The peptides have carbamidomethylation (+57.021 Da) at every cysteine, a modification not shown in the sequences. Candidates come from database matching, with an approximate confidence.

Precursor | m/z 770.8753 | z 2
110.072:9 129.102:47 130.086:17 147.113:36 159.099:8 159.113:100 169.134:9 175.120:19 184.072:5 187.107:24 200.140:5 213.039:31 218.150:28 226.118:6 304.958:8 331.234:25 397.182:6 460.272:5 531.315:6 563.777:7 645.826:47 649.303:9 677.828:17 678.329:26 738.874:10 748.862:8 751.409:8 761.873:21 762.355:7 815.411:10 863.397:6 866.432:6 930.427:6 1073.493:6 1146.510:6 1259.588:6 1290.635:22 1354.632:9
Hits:
* SVGGGGPVDHM[Oxidation]AELAK, 99%
PTMs: oxidation on M11
Molecular formula: C64H105N19O23S
Error: +0.6 ppm
Matched intensity: 84%
Bond coverage: 11 of 15
From protein: WH1 domain-containing protein (DPMN_088848, A0A9D4KVA4)
Species: Dreissena polymorpha
Neutral mass: 1539.736 Da
Marked peaks:
110.072 9 immonium H
129.102 47 y1-H2O+
130.086 17 y1-NH3+
147.113 36 y1+
159.099 8 ?
159.113 100 a2+
169.134 9 ?
175.120 19 ?
184.072 5 ?
187.107 24 b2+
200.140 5 y2-H2O+
213.039 31 ?
218.150 28 y2+
226.118 6 b3-H2O+
304.958 8 ?
331.234 25 y3+
397.182 6 b6-H2O+
460.272 5 y4+
531.315 6 y5+
563.777 7 y10++
645.826 47 y14-CH4SO++
649.303 9 y13++
677.828 17 y14++
678.329 26 y14++ isotope
738.874 10 parent-CH4SO++
748.862 8 ?
751.409 8 y7-CH4SO+
761.873 21 parent-H2O++
762.355 7 parent-NH3++
815.411 10 y7+
863.397 6 b10+
866.432 6 y8-CH4SO+
930.427 6 y8+
1073.493 6 ?
1146.510 6 b13-CH4SO+
1259.588 6 ?
1290.635 22 y14-CH4SO+
1354.632 9 y14+

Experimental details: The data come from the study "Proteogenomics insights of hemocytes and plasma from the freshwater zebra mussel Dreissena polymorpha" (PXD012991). The sample originates from Dreissena polymorpha. Enzymatic digestion was performed using trypsin. Data were collected on Q Exactive.